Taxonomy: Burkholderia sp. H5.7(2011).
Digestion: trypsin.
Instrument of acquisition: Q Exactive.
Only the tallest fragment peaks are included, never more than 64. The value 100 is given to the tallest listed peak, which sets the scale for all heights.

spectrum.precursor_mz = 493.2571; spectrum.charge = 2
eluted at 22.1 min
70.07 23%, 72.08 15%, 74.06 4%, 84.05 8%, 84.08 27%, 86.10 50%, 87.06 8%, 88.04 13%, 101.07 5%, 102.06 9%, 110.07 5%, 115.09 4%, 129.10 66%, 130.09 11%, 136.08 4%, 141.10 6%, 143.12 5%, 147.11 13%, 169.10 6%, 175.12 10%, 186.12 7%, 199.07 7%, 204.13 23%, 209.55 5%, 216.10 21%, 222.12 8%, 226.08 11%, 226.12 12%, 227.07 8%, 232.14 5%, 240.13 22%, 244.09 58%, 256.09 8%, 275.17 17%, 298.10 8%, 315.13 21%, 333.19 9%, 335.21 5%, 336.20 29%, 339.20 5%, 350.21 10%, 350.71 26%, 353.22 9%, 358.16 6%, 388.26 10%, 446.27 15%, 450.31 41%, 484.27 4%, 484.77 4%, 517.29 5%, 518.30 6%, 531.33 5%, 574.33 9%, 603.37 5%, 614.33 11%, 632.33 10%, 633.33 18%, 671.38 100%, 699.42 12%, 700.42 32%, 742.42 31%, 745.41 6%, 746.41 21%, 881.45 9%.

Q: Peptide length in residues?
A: 9 amino acid residues.

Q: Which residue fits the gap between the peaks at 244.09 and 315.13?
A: Here the gap is 71.04, a match for alanine (A) with its residue mass of 71.04.

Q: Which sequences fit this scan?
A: NEAPQITGR
Confidence: secure, 99%
Lower-ranked matches: none

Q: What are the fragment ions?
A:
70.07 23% Imm-P, 72.08 15% ?, 74.06 4% Imm-T, 84.05 8% Imm-E-H2O, 84.08 27% ?, 86.10 50% Imm-L/I, 87.06 8% a1, 88.04 13% ?, 101.07 5% Imm-Q, 102.06 9% Imm-E, 110.07 5% ?, 115.09 4% ?, 129.10 66% ?, 130.09 11% ?, 136.08 4% ?, 141.10 6% internal AP-CO, 143.12 5% ?, 147.11 13% ?, 169.10 6% internal AP, 175.12 10% y1, 186.12 7% ?, 199.07 7% ?, 204.13 23% ?, 209.55 5% ?, 216.10 21% a2, 222.12 8% ?, 226.08 11% b2-H2O, 226.12 12% internal PQ, 227.07 8% b2-NH3, 232.14 5% y2, 240.13 22% ?, 244.09 58% b2, 256.09 8% ?, 275.17 17% ?, 298.10 8% b3-NH3, 315.13 21% b3, 333.19 9% y3, 335.21 5% ?, 336.20 29% y6²⁺, 339.20 5% internal PQI, 350.21 10% ?, 350.71 26% ?, 353.22 9% ?, 358.16 6% ?, 388.26 10% ?, 446.27 15% y4, 450.31 41% ?, 484.27 4% ?, 484.77 4% ?, 517.29 5% ?, 518.30 6% ?, 531.33 5% ?, 574.33 9% y5, 603.37 5% ?, 614.33 11% ?, 632.33 10% ?, 633.33 18% ?, 671.38 100% y6, 699.42 12% ?, 700.42 32% ?, 742.42 31% y7, 745.41 6% ?, 746.41 21% ?, 881.45 9% ?.